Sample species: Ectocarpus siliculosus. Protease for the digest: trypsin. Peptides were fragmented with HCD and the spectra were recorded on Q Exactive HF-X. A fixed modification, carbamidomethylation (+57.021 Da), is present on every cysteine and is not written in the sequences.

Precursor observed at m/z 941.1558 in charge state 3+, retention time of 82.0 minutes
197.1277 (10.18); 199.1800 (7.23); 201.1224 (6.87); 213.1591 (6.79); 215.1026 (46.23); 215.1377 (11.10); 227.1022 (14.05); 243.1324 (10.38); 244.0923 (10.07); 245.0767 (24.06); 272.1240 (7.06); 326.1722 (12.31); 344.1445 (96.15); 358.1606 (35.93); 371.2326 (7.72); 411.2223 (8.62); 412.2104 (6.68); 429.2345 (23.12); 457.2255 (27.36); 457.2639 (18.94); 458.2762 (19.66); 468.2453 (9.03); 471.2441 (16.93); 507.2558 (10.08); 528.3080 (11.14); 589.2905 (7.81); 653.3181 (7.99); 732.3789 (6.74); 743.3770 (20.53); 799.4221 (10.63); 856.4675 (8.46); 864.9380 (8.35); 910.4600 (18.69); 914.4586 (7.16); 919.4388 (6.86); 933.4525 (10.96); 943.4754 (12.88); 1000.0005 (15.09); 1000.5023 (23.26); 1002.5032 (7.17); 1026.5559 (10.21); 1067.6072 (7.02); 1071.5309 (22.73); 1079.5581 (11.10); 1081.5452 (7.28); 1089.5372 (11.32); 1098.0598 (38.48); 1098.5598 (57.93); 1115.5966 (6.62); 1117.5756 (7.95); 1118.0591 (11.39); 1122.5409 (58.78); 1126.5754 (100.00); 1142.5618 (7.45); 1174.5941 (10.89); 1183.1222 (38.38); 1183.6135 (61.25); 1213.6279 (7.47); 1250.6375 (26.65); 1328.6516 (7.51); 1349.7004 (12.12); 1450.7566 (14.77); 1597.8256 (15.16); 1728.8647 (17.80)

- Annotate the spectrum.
  - 468.25: y4
- 653.32: y6 +NA
- 910.46: y9 +TGV
- 1122.54: y11 +PD
- 1250.64: y12 +K
- 1349.70: y13 +V
- 1450.76: y14 +T
- 1597.83: y15 +F
- 799.42: y15++
- 1728.86: y16 +M
- 864.94: y16++
- 914.46: y17++ +V
- 1000.00: y19++ +NG
- 1098.06: y21++ +PV
- 1126.58: y22++ +G
- 1183.12: y23++ +L
- 215.10: b2 +VD
- 344.14: b3 +E
- 457.23: b4 +I
- 1089.54: y21-NH3++
- 1117.58: y22-H2O++
- 1118.06: y22-NH3++
- 1174.59: y23-NH3++
- 429.23: a4
- 197.13: PV internal
- 201.12: TV internal
- 215.14: EI-CO internal
- 243.13: EI internal
- 245.08: DE internal
- 358.16: DEI internal
- 471.24: DEIL internal
- 1000.50: y19++ iso1
- 1098.56: y21++ iso1
- 1183.61: y23++ iso1

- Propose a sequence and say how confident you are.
  VDEILGPVNGVMFTVKPDTGVNASSFK
Reliability: very strong, 99%